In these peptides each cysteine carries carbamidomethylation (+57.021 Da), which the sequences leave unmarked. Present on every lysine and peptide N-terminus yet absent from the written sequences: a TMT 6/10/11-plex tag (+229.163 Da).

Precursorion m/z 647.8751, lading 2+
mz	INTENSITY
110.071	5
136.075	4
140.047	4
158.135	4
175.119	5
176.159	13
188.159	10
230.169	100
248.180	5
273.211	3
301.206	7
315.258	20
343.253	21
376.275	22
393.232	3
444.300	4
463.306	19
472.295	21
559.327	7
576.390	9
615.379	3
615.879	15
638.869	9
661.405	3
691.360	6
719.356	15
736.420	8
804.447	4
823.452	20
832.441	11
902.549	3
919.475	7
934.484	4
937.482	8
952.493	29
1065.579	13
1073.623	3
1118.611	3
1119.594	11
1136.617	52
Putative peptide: IESCISK (near certain, 99%)
Mods: only the fixed ones; Elemental formula: C50[13C]8H101N11[15N]2O17S; Precursor mass error: -0.9 ppm; Share of listed intensity explained: 65%; Bond coverage: 6 of 6; Protein: NAD(+) ADP-ribosyltransferase (NEMVEDRAFT_v1g225138, A7TC91); Residues: 104-110; Organism: Nematostella vectensis
Peak annotations:
y1: 376.275
y2: 463.306
y3: 576.390
y4: 736.420
y5: 823.452
y6: 952.493
b1: 343.253
b2: 472.295
b3: 559.327
b4: 719.356
b5: 832.441
b6: 919.475
y6-H2O: 934.484
a1: 315.258
a2: 444.300
a4: 691.360
a5: 804.447
p-H2O^2: 638.869
tag ion: 230.169

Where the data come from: Material from Nematostella vectensis was analysed. Sample conditions: material: decellularized mesoglea (extracellular matrix). Digest: trypsin. The experiment used Q Exactive as its mass spectrometer.